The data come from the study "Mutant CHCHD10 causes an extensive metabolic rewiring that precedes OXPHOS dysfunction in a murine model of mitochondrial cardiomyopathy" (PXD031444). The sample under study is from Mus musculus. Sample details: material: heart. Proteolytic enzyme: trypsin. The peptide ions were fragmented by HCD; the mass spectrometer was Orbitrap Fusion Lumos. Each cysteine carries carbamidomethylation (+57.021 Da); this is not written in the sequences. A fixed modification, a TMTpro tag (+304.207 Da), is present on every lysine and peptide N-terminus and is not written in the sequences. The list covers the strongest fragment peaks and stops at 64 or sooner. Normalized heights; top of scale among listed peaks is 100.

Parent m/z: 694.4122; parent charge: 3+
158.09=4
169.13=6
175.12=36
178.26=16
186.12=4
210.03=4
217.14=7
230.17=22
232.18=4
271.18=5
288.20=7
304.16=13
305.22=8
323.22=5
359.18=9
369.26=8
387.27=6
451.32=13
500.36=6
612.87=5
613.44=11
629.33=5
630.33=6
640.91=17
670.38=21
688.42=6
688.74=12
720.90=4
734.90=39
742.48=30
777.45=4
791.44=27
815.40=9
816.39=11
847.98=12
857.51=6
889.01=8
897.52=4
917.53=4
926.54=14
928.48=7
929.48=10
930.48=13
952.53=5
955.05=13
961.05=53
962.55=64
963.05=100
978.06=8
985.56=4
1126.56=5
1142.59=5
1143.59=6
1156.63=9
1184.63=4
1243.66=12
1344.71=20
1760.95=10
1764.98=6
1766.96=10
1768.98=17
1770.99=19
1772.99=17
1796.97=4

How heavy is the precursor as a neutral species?
Evaluating 3 × (m/z − 1.00728) gives 2080.215 Da.

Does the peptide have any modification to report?
Negative.

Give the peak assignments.
158.09 → y1-17
175.12 → y1
271.18 → y2-17
288.20 → y2
305.22 → whole tag
369.26 → b1^2
387.27 → y3
500.36 → y4
612.87 → b6^2
613.44 → y5
670.38 → b7^2
688.42 → precursor-18^3
688.74 → precursor-17^3
734.90 → b8^2
742.48 → y6
791.44 → b9^2
847.98 → b10^2
857.51 → y7
897.52 → b11^2
985.56 → y8
1156.63 → y10
1243.66 → y11
1344.71 → y12

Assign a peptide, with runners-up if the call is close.
KTSGNQDEILVIR (confidence 99%)

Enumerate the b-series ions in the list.
b1, b6, b7, b8, b9, b10 and b11.

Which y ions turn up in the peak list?
y1, y2, y3, y4, y5, y6, y7, y8, y10, y11 and y12.

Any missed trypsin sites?
Yes, 1; the enzyme did not cut after K1.